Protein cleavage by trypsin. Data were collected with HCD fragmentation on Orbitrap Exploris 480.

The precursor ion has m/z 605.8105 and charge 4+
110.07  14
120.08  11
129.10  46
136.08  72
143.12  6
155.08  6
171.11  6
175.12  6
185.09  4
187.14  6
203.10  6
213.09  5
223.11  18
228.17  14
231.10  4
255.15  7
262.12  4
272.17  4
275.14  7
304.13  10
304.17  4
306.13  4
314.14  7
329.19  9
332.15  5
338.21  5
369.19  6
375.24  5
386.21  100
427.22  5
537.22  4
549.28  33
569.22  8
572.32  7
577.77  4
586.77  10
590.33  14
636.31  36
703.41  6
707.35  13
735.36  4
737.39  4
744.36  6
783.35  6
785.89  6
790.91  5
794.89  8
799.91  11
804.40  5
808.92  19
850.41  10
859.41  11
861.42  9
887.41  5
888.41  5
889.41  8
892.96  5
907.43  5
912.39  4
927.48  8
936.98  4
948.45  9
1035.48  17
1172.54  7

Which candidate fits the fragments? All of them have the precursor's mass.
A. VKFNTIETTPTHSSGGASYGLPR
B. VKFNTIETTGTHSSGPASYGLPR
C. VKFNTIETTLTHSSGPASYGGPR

VKFNTIETTLTHSSGPASYGGPR, listed as C. For the b and y ions, the match counts are 9 for A, 9 for B and 23 for C.

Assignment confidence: 99%
Identified fragments:
110.07	immonium H
120.08	immonium F
136.08	immonium Y
155.08	GP internal
175.12	y_1
185.09	TT-H2O internal
203.10	TT internal
213.09	ET-H2O internal
228.17	b_2
231.10	ET internal
255.15	y_2-NH3
262.12	FN internal
272.17	y_2
275.14	y_5++
314.14	ETT-H2O internal
329.19	y_3
332.15	ETT internal
369.19	y_4-NH3
375.24	b_3
386.21	y_4
549.28	y_5
572.32	b_5-H2O
577.77	y_12-H2O++
586.77	y_12++
590.33	b_5
636.31	y_6
703.41	b_6
707.35	y_7
735.36	y_15-H2O++
744.36	y_15++
785.89	y_16-H2O++
794.89	y_16++
799.91	b_15-H2O++
804.40	y_8
808.92	b_15++
850.41	y_17-H2O++
859.41	y_17++
861.42	y_9
892.96	b_17++
907.43	y_18-NH3++
927.48	b_18-H2O++
948.45	y_10
1035.48	y_11
1172.54	y_12